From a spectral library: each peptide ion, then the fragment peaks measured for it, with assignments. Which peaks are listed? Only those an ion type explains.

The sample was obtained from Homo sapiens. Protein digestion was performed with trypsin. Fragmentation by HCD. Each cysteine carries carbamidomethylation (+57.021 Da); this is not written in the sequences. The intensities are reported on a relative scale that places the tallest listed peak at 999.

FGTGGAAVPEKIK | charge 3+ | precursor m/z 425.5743
120.081 <999> "F immonium"
614.386 <756> "y5"
177.102 <456> "a2"
129.102 <352> "y1-H2O"
544.250 <326> "b7-H2O"
307.696 <296> "y5^2+"
468.281 <207> "int(PEKI)"
355.197 <191> "int(PEK)"
227.102 <182> "int(PE)"
205.097 <164> "b2"
473.213 <136> "b6-H2O"
147.112 <136> "y1"
130.086 <104> "y1-NH3"
388.291 <102> "y3"
298.691 <90> "y5-H2O^2+"
517.332 <71> "y4"
713.454 <71> "y6"
257.124 <68> "int(GGAA)"
199.107 <63> "int(PE-CO)"
260.196 <62> "y2"
534.266 <59> "a7"
562.260 <56> "b7"
784.491 <53> "y7"
491.223 <52> "b6"
159.076 <50> "int(GT)"
216.097 <49> "int(GTG)"
186.087 <40> "int(GGA)"
Conf.: 99%

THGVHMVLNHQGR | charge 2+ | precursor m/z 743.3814
1091.555 <999> "y9"
954.496 <835> "y8"
296.137 <817> "b3"
239.115 <809> "b2"
724.386 <711> "y6"
823.460 <649> "y7"
195.089 <426> "int(HG)"
395.205 <352> "b4"
497.261 <294> "y4"
1247.652 <294> "y11"
110.072 <289> "H immonium"
294.157 <278> "int(HGV)"
611.303 <274> "y5"
367.212 <243> "a4"
278.127 <198> "b3-H2O"
532.265 <169> "b5"
360.201 <150> "y3"
663.310 <146> "b6"
425.200 <134> "int(GVHM)"
221.105 <134> "b2-H2O"
762.375 <129> "b7"
514.256 <114> "b5-H2O"
1074.540 <91> "y9-NH3"
167.093 <75> "int(HG-CO)"
232.142 <74> "y2"
1190.625 <73> "y10"
937.471 <72> "y8-NH3"
175.120 <61> "y1"
269.109 <59> "int(HM)"
252.110 <51> "int(NH)"
707.363 <49> "y6-NH3"
504.270 <43> "a5"
594.273 <37> "y5-NH3"
Conf.: 99%

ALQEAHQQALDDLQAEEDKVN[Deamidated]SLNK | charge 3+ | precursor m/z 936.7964
129.102 <999> "y1-H2O"
157.133 <814> "a2"
147.113 <716> "y1"
185.128 <648> "b2"
576.298 <551> "y5"
261.155 <510> "y2"
461.272 <483> "y4"
130.086 <404> "y1-NH3"
1247.608 <397> "y11"
930.786 <363> "parent-H2O^3+"
101.071 <356> "Q immonium"
1320.616 <346> "b12"
660.805 <322> "b12^2+"
313.186 <321> "b3"
285.191 <256> "a3"
1117.036 <248> "b20^2+"
1205.592 <239> "b11"
977.474 <238> "b9"
1433.689 <204> "b13"
906.439 <201> "b8"
650.323 <198> "b6"
778.380 <195> "b7"
1176.569 <194> "y10"
1047.525 <186> "y9"
744.875 <185> "y13^2+"
Conf.: 98%

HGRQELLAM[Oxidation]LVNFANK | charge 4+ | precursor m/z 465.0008
453.251 <999> "b8^2+"
526.769 <734> "b9^2+"
593.305 <577> "y5"
417.733 <265> "b7^2+"
332.194 <147> "y3"
261.156 <129> "y2"
692.373 <128> "y6"
583.310 <118> "b10^2+"
262.119 <113> "int(NF)"
479.262 <108> "y4"
905.501 <104> "b8"
361.189 <102> "b6^2+"
333.157 <79> "int(NFA)"
576.283 <74> "y5-NH3"
129.103 <73> "y1-H2O"
234.124 <70> "int(NF-CO)"
721.374 <61> "b6"
327.203 <59> "int(LVN)"
806.465 <54> "a7"
1052.532 <49> "b9"
351.516 <49> "b9^3+"
834.459 <44> "b7"
244.129 <44> "y2-NH3"
805.458 <44> "y7"
304.649 <20> "b5^2+"
608.287 <19> "b5"
147.114 <18> "y1"
130.087 <18> "y1-NH3"
Conf.: 99%